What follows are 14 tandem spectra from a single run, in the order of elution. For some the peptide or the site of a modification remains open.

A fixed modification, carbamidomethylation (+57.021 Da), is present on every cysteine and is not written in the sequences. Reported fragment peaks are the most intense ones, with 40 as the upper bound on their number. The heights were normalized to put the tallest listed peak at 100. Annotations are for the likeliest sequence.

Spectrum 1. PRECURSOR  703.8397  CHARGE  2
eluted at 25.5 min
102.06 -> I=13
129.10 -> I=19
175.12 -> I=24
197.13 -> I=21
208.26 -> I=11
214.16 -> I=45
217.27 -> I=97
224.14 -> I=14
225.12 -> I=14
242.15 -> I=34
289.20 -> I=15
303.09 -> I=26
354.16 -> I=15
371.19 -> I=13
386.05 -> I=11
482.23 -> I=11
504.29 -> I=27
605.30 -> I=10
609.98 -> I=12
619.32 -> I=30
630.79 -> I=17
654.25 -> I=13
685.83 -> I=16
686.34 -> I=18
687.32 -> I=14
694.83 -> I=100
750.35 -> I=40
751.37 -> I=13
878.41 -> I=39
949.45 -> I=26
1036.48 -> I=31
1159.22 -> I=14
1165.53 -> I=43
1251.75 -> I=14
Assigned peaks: 504.29 = y4+ | 619.32 = y5+ | 750.35 = y6+ | 878.41 = y7+ | 949.45 = y8+ | 1036.48 = y9+ | 1165.53 = y10+ | 242.15 = b2+ | 371.19 = b3+ | 630.79 = b11++ | 129.10 = y1-H2O+ | 224.14 = b2-H2O+ | 225.12 = b2-NH3+ | 354.16 = b3-NH3+ | 214.16 = a2+ | 694.83 = precursor-H2O++ | 102.06 = imm E
Peptide call: QLESAQMDSNRK (99%)
PTMs: none
Chemical formula: C55H95N19O22S
Explained intensity: 60%

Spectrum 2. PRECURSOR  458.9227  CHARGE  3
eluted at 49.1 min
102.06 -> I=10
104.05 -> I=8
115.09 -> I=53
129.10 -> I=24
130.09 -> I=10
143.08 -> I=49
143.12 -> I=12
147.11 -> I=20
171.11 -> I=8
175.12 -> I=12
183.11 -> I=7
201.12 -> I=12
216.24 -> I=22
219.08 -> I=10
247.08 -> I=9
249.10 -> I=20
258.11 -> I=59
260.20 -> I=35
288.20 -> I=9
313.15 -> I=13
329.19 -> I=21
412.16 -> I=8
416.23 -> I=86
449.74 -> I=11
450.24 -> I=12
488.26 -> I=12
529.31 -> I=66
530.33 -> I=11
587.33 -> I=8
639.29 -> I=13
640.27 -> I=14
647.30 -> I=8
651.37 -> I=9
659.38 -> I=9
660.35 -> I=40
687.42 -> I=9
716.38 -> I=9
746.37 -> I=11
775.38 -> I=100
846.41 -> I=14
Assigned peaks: 175.12 = y1+ | 530.33 = y5+ | 659.38 = y6+ | 488.26 = b4+ | 587.33 = b5+ | 716.38 = b6+ | 102.06 = imm E | 104.05 = imm M
Peptide call: RMSLVEEGAVKR (90%)
PTMs: none
Chemical formula: C57H103N19O18S
Explained intensity: 9%
Looks chimeric with: AADMLSGPR (2+, m/z 459.23): 143.08 = b2+ | 258.11 = b3+ | 329.19 = y3+ | 416.23 = y4+ | 529.31 = y5+ | 660.35 = y6+ | 775.38 = y7+ | 846.41 = y8+

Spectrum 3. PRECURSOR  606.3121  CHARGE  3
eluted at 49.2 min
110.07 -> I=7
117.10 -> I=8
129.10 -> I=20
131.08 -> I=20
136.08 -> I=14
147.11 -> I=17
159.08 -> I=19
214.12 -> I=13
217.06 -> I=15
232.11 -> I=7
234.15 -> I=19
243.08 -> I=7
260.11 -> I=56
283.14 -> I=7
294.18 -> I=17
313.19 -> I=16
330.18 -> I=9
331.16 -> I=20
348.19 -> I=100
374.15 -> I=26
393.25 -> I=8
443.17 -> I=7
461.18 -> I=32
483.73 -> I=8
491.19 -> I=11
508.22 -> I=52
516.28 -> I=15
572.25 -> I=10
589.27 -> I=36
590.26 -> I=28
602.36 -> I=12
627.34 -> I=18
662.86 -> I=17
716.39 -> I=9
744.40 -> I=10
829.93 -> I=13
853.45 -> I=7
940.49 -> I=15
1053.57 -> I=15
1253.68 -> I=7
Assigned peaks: 147.11 = y1+ | 602.36 = y5+ | 716.39 = y6+ | 853.45 = y7+ | 940.49 = y8+ | 1053.57 = y9+ | 1253.68 = y11+ | 627.34 = y11++ | 662.86 = y12++ | 744.40 = y13++ | 829.93 = y15++ | 159.08 = b2+ | 129.10 = y1-H2O+ | 131.08 = a2+ | 110.07 = imm H | 136.08 = imm Y
Peptide call: ASGNYATVISHNPETKK (99%)
PTMs: none
Chemical formula: C78H125N23O27
Explained intensity: 29%

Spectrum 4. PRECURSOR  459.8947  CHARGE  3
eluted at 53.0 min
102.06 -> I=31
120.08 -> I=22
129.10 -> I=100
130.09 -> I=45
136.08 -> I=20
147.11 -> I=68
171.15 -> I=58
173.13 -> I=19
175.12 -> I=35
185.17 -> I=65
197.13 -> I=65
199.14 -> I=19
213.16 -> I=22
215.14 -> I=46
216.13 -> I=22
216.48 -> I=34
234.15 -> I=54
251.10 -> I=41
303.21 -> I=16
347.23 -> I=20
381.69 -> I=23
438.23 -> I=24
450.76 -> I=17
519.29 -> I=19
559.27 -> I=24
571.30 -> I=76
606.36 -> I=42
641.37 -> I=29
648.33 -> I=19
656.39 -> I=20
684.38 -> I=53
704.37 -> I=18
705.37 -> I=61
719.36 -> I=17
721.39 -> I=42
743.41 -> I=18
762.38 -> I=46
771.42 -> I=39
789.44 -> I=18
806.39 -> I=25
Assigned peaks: 175.12 = y1+ | 303.21 = y2+ | 519.29 = y4+ | 648.33 = y5+ | 762.38 = y6+ | 381.69 = y6++ | 438.23 = y7++ | 559.27 = y9-H2O++ | 102.06 = a1+ | 215.14 = a2+
Peptide call: EIEMINESEKR (99%)
PTMs: none
Chemical formula: C56H96N16O22S
Explained intensity: 20%
Looks chimeric with: RVWELSK (2+, m/z 459.26): 147.11 = y1+ | 234.15 = y2+ | 347.23 = y3+ | 571.30 = b4+ | 684.38 = b5+ | 771.42 = b6+

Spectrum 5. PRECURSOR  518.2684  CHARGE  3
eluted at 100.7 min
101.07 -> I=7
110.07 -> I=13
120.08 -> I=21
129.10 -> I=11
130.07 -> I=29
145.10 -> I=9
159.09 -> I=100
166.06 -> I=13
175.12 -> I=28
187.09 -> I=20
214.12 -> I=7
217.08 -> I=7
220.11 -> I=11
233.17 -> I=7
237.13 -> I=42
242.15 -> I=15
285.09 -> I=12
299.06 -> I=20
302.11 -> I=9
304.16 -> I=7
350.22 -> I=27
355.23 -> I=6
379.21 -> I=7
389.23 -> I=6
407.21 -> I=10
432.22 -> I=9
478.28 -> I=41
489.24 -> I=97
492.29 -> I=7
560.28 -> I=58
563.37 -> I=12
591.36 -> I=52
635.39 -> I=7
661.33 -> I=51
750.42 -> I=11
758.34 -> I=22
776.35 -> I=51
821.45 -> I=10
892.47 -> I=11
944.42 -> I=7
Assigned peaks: 175.12 = y1+ | 304.16 = y2+ | 432.22 = y3+ | 489.24 = y4+ | 560.28 = y5+ | 661.33 = y6+ | 776.35 = y7+ | 237.13 = b2+ | 350.22 = b3+ | 478.28 = b4+ | 591.36 = b5+ | 389.23 = b6++ | 892.47 = b7+ | 758.34 = y7-H2O+ | 944.42 = y8-H2O+ | 563.37 = a5+ | 217.08 = internal DT | 242.15 = internal LQ | 302.11 = internal WD | 355.23 = internal LQL | 379.21 = internal HLQ | 492.29 = internal HLQL | 101.07 = imm Q | 110.07 = imm H | 159.09 = imm W
Peptide call: VHLQLWDTAGQER (99%)
PTMs: none
Chemical formula: C68H105N21O21
Explained intensity: 78%
Looks chimeric with: GGVADALLYR (2+, m/z 517.79): 214.12 = b3+ | 635.39 = y5+ | 750.42 = y6+ | 821.45 = y7+

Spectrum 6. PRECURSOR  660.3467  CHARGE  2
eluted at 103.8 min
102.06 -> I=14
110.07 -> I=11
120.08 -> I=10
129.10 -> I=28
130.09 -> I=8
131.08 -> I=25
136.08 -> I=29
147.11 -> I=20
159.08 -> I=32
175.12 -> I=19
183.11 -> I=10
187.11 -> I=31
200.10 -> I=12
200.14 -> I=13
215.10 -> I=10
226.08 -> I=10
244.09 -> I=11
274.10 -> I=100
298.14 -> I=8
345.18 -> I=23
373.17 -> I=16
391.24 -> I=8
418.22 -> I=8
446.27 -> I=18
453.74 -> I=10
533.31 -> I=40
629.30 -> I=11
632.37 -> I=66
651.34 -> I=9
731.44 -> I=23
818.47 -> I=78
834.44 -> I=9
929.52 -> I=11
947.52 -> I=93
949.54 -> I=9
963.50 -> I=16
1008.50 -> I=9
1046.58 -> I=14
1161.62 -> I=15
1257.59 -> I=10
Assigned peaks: 175.12 = y1+ | 446.27 = y4+ | 533.31 = y5+ | 632.37 = y6+ | 731.44 = y7+ | 818.47 = y8+ | 947.52 = y9+ | 1046.58 = y10+ | 1161.62 = y11+ | 159.08 = b2+ | 274.10 = b3+ | 373.17 = b4+ | 131.08 = a2+ | 345.18 = a4+ | 651.34 = precursor-H2O++ | 187.11 = internal SV | 215.10 = internal DV | 102.06 = imm E
Peptide call: SADVESVVSGTLR (99%)
PTMs: none
Chemical formula: C54H94N16O22
Explained intensity: 70%

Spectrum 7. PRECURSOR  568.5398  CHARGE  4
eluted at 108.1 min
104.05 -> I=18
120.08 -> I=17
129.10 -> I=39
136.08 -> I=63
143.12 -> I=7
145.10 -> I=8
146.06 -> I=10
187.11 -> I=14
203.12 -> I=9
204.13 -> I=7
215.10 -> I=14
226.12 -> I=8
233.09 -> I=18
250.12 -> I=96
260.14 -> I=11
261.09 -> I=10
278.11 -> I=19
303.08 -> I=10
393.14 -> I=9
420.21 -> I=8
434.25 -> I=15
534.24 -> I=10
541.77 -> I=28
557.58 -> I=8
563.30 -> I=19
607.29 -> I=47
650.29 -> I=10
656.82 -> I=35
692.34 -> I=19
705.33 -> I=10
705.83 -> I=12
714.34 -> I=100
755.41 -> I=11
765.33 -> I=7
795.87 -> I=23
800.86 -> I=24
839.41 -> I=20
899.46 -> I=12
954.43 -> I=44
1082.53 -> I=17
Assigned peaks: 204.13 = y2+ | 563.30 = y10++ | 899.46 = y16++ | 129.10 = y1-H2O+ | 187.11 = y2-NH3+ | 226.12 = b3-H2O+ | 145.10 = a2+ | 104.05 = imm M | 120.08 = imm F | 136.08 = imm Y
Peptide call: ATAVMPDGQFKDISLSDYKGK (60%); else something else (40%)

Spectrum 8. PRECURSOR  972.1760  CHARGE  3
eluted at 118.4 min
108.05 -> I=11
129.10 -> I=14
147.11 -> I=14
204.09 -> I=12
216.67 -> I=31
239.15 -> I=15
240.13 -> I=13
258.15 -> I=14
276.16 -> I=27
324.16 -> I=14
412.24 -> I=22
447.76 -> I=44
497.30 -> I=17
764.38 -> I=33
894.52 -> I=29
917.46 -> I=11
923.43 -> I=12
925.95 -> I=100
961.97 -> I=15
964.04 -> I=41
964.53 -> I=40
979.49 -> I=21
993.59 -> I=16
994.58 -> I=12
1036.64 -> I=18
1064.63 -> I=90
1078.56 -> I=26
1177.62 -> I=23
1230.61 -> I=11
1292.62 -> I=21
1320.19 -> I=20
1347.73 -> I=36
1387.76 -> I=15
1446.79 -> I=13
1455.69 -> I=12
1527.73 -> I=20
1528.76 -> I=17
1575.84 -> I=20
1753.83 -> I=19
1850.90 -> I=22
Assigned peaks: 147.11 = y1+ | 276.16 = y2+ | 1230.61 = y10+ | 1527.73 = y13+ | 764.38 = y13++ | 1753.83 = y15+ | 1850.90 = y16+ | 925.95 = y16++ | 412.24 = b9++ | 894.52 = b10+ | 447.76 = b10++ | 993.59 = b11+ | 497.30 = b11++ | 1064.63 = b12+ | 1387.76 = b15+ | 1320.19 = b26++ | 129.10 = y1-H2O+ | 258.15 = y2-H2O+ | 239.15 = b2-NH3+ | 324.16 = internal PPE
Peptide call: VRPGSALAAAVAPPEPAEPVRDVSWDEK (90%)
PTMs: none
Chemical formula: C129H204N36O41
Explained intensity: 58%

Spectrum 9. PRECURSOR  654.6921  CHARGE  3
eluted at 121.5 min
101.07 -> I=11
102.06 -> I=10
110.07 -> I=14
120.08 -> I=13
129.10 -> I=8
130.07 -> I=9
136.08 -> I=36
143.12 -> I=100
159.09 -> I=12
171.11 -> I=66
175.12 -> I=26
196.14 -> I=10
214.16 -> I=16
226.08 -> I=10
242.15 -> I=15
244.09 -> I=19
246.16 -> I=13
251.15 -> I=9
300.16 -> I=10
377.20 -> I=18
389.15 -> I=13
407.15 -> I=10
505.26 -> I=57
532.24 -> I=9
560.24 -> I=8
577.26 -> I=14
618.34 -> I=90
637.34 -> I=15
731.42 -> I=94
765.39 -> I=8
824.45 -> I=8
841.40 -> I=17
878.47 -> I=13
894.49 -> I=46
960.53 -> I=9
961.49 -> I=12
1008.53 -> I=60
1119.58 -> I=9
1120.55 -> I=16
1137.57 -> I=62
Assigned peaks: 175.12 = y1+ | 824.45 = y7+ | 961.49 = y8+ | 242.15 = b2+ | 894.49 = b16++ | 101.07 = a1+ | 214.16 = a2+ | 102.06 = imm E | 110.07 = imm H | 136.08 = imm Y
Peptide call: QILEAVAYLHENGIVHR (90%)
PTMs: none
Chemical formula: C88H140N26O25
Explained intensity: 20%

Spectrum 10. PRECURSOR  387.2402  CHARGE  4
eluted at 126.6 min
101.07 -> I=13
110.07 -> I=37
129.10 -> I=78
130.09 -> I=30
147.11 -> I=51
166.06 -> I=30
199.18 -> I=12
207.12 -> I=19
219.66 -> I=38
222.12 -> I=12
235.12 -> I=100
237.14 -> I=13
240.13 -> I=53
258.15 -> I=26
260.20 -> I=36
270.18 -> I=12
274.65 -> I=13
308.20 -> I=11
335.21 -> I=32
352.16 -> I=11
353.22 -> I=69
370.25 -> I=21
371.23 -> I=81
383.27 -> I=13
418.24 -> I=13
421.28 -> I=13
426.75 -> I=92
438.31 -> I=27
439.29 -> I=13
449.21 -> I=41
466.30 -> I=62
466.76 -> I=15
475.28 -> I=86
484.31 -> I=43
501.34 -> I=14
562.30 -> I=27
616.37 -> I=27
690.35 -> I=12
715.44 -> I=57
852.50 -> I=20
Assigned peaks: 147.11 = y1+ | 260.20 = y2+ | 501.34 = y4+ | 616.37 = y5+ | 715.44 = y6+ | 852.50 = y7+ | 426.75 = y7++ | 475.28 = y8++ | 258.15 = b2+ | 371.23 = b3+ | 484.31 = b4+ | 129.10 = y1-H2O+ | 130.09 = y1-NH3+ | 370.25 = y3-H2O+ | 418.24 = y7-NH3++ | 466.76 = y8-NH3++ | 240.13 = b2-H2O+ | 353.22 = b3-H2O+ | 466.30 = b4-H2O+ | 207.12 = internal PH-CO | 235.12 = internal PH | 237.14 = internal HV | 352.16 = internal HVD | 449.21 = internal PHVD | 562.30 = internal PHVDI | 101.07 = imm Q | 110.07 = imm H
Peptide call: EKLILPHVDIQLK (99%)
PTMs: none
Chemical formula: C72H124N18O19
Explained intensity: 83%

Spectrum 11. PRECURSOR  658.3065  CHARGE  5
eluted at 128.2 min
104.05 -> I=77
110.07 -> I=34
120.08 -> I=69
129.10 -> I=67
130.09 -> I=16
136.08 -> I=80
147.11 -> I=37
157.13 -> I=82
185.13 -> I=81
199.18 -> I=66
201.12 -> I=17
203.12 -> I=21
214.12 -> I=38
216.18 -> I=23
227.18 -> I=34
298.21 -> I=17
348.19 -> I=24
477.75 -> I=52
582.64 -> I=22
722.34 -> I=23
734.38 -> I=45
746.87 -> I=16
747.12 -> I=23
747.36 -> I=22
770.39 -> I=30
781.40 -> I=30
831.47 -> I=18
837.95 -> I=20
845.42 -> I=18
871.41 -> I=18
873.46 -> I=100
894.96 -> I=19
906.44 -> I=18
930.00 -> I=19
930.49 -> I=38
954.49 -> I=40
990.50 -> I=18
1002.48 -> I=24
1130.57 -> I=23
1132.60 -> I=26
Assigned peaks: 147.11 = y1+ | 990.50 = y8+ | 770.39 = y13++ | 129.10 = y1-H2O+ | 130.09 = y1-NH3+ | 104.05 = imm M | 110.07 = imm H | 120.08 = imm F | 136.08 = imm Y
Peptide call: DGMVSFHDNPEKYNNPAMLHNIDQEMLK (60%); else something else (40%)

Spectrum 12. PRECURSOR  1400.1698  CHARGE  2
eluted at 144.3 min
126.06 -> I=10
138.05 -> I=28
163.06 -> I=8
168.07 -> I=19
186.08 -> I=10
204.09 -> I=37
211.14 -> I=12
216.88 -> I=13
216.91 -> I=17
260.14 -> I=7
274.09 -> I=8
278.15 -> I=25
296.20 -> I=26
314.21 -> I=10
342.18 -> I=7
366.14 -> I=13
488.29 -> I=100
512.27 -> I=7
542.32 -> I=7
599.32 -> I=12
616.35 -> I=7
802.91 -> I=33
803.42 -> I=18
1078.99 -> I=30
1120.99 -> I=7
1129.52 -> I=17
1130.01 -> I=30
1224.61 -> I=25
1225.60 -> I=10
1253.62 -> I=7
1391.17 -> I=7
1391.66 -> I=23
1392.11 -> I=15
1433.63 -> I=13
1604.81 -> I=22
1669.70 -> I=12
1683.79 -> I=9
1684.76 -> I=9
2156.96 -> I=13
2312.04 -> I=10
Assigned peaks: 278.15 = y2+ | 488.29 = y4+ | 616.35 = y5+ | 1433.63 = y11+ | 1683.79 = y13+ | 2156.96 = y18+ | 1078.99 = y18++ | 1129.52 = y19++ | 314.21 = b3+ | 542.32 = b5+ | 1253.62 = b12+ | 2312.04 = b20+ | 260.14 = y2-H2O+ | 599.32 = y5-NH3+ | 1120.99 = y19-NH3++ | 296.20 = b3-H2O+ | 1391.17 = precursor-H2O++ | 1391.66 = precursor-NH3++ | 211.14 = internal PI | 342.18 = internal PIM
Peptide call: LTVIDTPGFGDHINNENCWQPIMK (90%)
PTMs: only the fixed ones
Chemical formula: C123H187N33O38S2
Explained intensity: 50%

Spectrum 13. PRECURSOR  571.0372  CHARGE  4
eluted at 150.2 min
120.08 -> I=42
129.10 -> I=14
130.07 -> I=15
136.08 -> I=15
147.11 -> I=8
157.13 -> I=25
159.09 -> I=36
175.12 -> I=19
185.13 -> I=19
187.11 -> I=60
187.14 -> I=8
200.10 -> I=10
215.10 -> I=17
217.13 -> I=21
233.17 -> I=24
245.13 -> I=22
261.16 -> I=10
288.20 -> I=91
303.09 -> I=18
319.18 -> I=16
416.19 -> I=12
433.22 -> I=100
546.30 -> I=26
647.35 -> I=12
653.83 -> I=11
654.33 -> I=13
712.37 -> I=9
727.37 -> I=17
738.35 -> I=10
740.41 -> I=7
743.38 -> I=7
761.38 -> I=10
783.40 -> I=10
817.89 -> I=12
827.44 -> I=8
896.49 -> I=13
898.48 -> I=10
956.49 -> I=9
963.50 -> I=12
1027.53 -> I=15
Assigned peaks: 175.12 = y1+ | 319.18 = y3+ | 433.22 = y4+ | 546.30 = y5+ | 647.35 = y6+ | 761.38 = y7+ | 215.10 = b2+ | 817.89 = b13++ | 416.19 = y4-NH3+ | 743.38 = y7-H2O+ | 187.11 = a2+ | 136.08 = imm Y | 159.09 = imm W
Peptide call: DVSDEKLRDYIWNTLNSGR (90%)
PTMs: none
Chemical formula: C98H153N29O34
Explained intensity: 42%

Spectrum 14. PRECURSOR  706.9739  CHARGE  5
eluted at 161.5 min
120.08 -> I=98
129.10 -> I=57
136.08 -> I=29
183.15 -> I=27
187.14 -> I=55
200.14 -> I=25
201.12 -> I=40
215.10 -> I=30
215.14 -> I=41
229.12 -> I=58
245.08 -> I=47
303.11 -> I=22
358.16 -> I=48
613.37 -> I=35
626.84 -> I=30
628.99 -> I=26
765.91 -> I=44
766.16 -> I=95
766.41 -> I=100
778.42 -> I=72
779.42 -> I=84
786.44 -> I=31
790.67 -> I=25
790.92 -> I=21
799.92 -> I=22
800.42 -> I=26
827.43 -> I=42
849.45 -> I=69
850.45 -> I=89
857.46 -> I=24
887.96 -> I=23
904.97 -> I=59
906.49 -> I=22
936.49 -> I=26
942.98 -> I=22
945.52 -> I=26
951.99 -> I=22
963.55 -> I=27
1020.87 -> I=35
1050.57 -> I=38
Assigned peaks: 799.92 = y14++ | 904.97 = y16++ | 1050.57 = y18++ | 945.52 = y26+++ | 1020.87 = y28+++ | 229.12 = b2+ | 358.16 = b3+ | 129.10 = y1-H2O+ | 201.12 = a2+ | 120.08 = imm F | 136.08 = imm Y | 800.42 = y14++ isotope
Peptide call: IDELPEGAVKPPANKYPIFFFGTHETAFLGPK (60%); else something else (40%)

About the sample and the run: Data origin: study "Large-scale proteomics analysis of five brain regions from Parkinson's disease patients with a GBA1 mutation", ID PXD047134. The sample was obtained from Homo sapiens. Recorded for this sample: material: brain tissue; clinical group: idiopathic Parkinson's disease. Digestion enzyme: trypsin. MS2 spectra: HCD, acquired on Q Exactive HF.